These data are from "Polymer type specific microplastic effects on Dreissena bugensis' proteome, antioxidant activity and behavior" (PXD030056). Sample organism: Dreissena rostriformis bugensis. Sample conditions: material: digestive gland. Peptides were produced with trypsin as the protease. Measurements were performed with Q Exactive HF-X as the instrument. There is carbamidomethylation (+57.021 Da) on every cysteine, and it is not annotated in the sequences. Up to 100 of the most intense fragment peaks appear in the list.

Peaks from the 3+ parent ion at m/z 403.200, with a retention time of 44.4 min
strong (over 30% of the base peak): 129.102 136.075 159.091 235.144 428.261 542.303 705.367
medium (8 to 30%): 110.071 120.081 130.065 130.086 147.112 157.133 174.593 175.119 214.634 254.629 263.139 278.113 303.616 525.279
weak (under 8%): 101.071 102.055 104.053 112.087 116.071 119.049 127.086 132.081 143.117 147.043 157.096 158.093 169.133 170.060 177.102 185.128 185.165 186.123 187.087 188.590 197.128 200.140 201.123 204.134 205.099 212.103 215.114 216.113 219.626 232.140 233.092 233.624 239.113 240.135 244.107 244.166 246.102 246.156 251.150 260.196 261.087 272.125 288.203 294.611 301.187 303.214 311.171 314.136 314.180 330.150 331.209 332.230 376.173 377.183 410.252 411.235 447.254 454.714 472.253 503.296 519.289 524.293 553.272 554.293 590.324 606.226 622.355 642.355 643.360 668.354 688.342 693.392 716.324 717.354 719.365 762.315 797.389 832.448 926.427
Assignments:
ion	m/z
imm. H	110.071
y1-H2O	129.102
y1-NH3	130.086
y1	147.112
imm. W	159.091
b3 2+	188.590
b2	239.113
b4 2+	246.102
y2	260.196
b5-H2O 2+	294.611
b5 2+	303.616
b3	376.173
y4	503.296
b5	606.226
b7	762.315
Proposed peptide: HTHDDVGWLK 0.90
Modified residues: none | Explained intensity: 20% | Cleavages seen: 8 of 9 | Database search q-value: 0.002 | Observed mass: 1206.578 Da | Specificity: one end was not made by the enzyme | Order taken from the database: H1-T2